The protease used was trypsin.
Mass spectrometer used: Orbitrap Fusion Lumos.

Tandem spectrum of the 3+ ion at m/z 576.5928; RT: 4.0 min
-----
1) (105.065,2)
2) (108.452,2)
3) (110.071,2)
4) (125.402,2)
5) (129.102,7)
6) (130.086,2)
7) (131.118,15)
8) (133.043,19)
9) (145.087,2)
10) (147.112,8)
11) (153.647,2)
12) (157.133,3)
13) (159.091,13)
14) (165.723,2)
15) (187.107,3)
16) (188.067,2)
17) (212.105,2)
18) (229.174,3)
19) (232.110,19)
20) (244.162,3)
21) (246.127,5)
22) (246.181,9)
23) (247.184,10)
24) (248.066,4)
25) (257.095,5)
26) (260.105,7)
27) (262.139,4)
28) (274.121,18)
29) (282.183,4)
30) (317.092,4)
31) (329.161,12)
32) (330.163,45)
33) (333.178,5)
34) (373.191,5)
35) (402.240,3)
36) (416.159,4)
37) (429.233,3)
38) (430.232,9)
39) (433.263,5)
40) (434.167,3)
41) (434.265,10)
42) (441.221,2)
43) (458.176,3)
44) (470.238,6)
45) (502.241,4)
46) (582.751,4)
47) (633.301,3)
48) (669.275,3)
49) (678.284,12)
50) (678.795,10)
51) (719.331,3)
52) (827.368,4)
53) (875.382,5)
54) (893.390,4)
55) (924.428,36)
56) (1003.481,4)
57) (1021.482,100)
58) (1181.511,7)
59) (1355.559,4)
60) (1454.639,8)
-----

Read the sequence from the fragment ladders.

The precursor, m/z 576.5928 with charge state 3+, has neutral mass 1726.757 Da.

For the y series, read from the C-terminus and start from water plus a proton (19.018):
y1 147.112: +128.094 = K
y2 262.139: +115.027 = D
y3 333.178: +71.039 = A
y4 470.238: +137.060 = H
y5 633.301: +163.063 = Y
y7 827.368: +194.067 = a gap consistent with G + H
y8 924.428: +97.060 = P
y9 1021.482: +97.054 = P
y10 1181.511: +160.029 = C(+57.02)
y12 1355.559: +174.048 = a mass that would fit S + S
y13 1454.639: +99.080 = V
Subtracting the last y ion from MH+: 273.12 = a gap consistent with C(+57.02) + L/I, or S + W

Starting from a proton (1.007), the b series reads from the N-terminus:
b2 274.121: +273.114 = a gap consistent with C(+57.02) + L/I, or S + W
b3 373.191: +99.070 = V

Putting the steps together: <273.114>V<174.048>C(cam)PP<194.067>YHADK. This is not a full sequence.

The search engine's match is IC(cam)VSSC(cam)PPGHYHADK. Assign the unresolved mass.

IC(cam) accounts for the 273.114 gap (calc. 273.115).
SS accounts for the 174.048 gap (calc. 174.064).
GH accounts for the 194.067 gap (calc. 194.080).
Its calculated mass is 1726.756 Da, and the precursor gives 1726.757.

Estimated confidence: near certain, 99%
What each peak is: imm. H 110.071 | y1-H2O 129.102 | y1-NH3 130.086 | imm. C(cam) 133.043 | y1 147.112 | VS internal 187.107 | C(cam)V-CO internal 232.110 | a2 246.127 | SC(cam) internal 248.066 | C(cam)V internal 260.105 | y2 262.139 | b2 274.121 | y3 333.178 | b3 373.191 | C(cam)VSS internal 434.167 | y4 470.238 | y9-H2O(2+) 502.241 | y10-NH3(2+) 582.751 | y5 633.301 | y12-H2O(2+) 669.275 | y12(2+) 678.284 | y7 827.368 | y8 924.428 | y9-H2O 1003.481 | y9 1021.482 | y10 1181.511 | y12 1355.559 | y13 1454.639